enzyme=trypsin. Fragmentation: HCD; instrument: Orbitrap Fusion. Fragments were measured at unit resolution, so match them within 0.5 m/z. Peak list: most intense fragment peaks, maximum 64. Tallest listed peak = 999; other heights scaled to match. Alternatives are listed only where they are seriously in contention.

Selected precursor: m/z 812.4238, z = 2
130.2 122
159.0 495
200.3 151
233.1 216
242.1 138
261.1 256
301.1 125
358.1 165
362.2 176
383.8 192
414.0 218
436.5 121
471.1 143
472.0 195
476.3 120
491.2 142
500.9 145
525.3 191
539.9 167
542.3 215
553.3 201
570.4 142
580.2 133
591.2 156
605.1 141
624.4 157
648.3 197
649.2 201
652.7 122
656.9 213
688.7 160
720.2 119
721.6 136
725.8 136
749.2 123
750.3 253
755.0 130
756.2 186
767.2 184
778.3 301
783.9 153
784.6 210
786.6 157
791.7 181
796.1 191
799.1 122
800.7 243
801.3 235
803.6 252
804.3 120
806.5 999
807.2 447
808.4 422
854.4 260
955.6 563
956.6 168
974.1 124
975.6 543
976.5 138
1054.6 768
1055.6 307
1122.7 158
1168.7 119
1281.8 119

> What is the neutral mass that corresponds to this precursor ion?
1622.833 Da, calculated as (m/z − 1.00728) × 2.

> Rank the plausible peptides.
VGWNIVTSYLESGAK
Probability correct: 99%

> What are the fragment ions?
y4 (362.2), y5 (491.2), y7 (767.2), y8 (854.4), y9 (955.6), y10 (1054.6), y12 (1281.8), b5 (570.4), y1-NH3 (130.2), y2-H2O (200.3), b5-NH3 (553.3), a5 (542.3), parent-H2O^2 (803.6), immonium W (159.0), y9 M+1 (956.6), y10 M+1 (1055.6)

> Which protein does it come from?
Monooxygenase, NtaA/SnaA/SoxA family (TK0001_2099, A0A2N9AMX0), residues 130 to 144 (not unique: other genes encoding it, 1).

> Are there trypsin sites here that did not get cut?
No.

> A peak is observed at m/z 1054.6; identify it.
m/z 1054.6 corresponds to y10, i.e. the last 10 residues (VTSYLESGAK), charge 1+.